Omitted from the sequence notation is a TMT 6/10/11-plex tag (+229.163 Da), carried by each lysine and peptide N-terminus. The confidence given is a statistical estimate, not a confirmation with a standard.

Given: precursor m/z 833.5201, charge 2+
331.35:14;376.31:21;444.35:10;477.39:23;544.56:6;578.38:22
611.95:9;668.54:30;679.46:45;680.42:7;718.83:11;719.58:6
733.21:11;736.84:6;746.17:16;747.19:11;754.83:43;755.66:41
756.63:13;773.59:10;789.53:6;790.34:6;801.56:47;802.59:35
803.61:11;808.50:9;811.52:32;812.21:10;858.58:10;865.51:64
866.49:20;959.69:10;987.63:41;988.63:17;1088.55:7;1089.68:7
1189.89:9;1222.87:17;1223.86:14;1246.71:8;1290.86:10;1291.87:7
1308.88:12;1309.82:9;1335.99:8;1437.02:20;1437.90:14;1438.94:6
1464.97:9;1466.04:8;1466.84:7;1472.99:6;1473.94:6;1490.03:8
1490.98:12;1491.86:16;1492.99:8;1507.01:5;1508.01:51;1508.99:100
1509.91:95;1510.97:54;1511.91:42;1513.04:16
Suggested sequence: TLKGETTTK
Probability correct: 0.99
Next best: -
Mods: only the fixed ones; Precursor mass error: -1.5 ppm; Share of listed intensity explained: 38%; Bond coverage: 8 of 8; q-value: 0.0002; Protein: Immunoglobulin G-binding protein G (spg, P06654); Protein positions: 307-315; Protein's organism: Streptococcus sp.; Observed mass: 1665.026 Da
Peak labels: 865.51 = y6, 801.56 = b3, 679.46 = y4, 987.63 = b5, 668.54 = y8^2+, 477.39 = y2, 578.38 = y3, 376.31 = y1, 866.49 = y6 13C, 1222.87 = y7, 988.63 = b5 13C, 1223.86 = y7 13C, 331.35 = b1 or y4-18^2+, 858.58 = b4, 1290.86 = b8, 444.35 = b2, 959.69 = a5, 773.59 = a3, 611.95 = y7^2+, 1189.89 = b7, 808.50 = y5, 1335.99 = y8, 1291.87 = b8 13C, 680.42 = y4 13C, 790.34 = y5-18

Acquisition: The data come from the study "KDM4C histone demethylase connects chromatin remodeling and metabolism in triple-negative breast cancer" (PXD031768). The sample analysed here came from Homo sapiens. Sample details: extract: KDM4C chromatin immunoprecipitation (RIME). The digesting enzyme was trypsin. Precursors were fragmented using CID; instrument: LTQ Orbitrap Velos. Low-resolution MS/MS; allow 0.5 m/z on fragment masses.